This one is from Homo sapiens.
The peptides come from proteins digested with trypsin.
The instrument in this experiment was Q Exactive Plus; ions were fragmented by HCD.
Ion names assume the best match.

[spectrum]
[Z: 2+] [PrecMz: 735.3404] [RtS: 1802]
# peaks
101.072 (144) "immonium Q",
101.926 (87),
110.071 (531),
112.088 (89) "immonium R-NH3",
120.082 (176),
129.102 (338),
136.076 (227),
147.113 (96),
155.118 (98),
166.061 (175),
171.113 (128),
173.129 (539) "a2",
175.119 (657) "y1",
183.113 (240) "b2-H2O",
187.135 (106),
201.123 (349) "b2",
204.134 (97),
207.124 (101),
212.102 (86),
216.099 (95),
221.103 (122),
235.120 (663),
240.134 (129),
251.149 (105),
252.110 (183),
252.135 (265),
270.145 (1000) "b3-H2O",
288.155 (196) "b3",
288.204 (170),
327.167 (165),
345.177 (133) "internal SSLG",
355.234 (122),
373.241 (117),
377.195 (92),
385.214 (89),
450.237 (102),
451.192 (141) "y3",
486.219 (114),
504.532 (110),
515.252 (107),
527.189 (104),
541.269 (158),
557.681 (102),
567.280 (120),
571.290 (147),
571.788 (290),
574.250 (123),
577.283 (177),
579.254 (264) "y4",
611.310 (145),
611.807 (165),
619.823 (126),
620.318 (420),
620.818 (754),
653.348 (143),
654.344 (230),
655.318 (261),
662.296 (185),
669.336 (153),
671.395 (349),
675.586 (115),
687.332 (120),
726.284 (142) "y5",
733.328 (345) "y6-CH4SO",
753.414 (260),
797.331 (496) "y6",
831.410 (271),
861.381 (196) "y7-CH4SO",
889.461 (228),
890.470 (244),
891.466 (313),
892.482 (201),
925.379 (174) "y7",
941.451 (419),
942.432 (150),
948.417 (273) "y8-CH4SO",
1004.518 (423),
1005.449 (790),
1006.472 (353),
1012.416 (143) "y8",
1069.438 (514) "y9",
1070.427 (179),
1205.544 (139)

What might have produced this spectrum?
ISSLGSQAM[+15.9949]QM[+15.9949]ER (0.99)

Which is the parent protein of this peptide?
Breakpoint cluster region protein (BCR, P11274), residues 200 to 212.

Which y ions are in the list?
y1, y3, y4, y5, y6, y7, y8 and y9.

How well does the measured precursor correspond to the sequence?
The m/z should be 735.3398 in theory, so the error is +0.8 ppm.

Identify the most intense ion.
m/z 270.145, ion b3-H2O, the first 3 residues (ISS), charge 1+ after loss of water.